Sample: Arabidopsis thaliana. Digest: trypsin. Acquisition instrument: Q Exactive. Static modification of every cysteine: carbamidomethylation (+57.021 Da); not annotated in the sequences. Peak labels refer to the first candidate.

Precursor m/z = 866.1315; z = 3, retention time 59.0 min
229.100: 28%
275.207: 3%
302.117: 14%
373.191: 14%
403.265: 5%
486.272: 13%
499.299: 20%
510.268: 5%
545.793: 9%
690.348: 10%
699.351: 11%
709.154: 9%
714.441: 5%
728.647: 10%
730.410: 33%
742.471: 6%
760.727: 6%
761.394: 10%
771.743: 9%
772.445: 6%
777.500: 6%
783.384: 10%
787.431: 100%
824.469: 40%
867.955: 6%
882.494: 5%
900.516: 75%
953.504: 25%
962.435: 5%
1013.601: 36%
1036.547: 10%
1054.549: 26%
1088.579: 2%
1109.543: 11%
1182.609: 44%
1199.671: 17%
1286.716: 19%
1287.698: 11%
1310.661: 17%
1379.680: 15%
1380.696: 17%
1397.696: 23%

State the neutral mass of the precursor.
2595.373 Da, i.e. (m/z − 1.00728) × 3.

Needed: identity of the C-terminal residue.
Lysine, K.

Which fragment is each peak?
y2 275.207
y3 403.265
b5 499.299
b13-H2O^2 690.348
b13^2 699.351
y6 730.410
b14-H2O^2 783.384
y7 787.431
b8 824.469
y8-H2O 882.494
y8 900.516
b9 953.504
y9 1013.601
b10-H2O 1036.547
b10 1054.549
b11 1182.609
y10 1199.671
y11 1286.716
b12 1310.661
b13-H2O 1379.680
b13 1397.696

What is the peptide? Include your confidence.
{"AALSRPLDETQQSWLLGPTEQKK": "99%"}

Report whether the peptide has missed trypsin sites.
Count: 1. Location: after K22.

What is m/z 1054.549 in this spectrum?
The peak at m/z 1054.549 is the ion b10, which here means the first 10 residues (AALSRPLDET), charge 1+.

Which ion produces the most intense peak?
The peak at m/z 787.431 is the ion y7, which here means the last 7 residues (GPTEQKK), charge 1+.

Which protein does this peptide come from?
Endoglucanase 25 (KOR, Q38890), residues 34 to 56 (other genes whose proteins hold it: 1).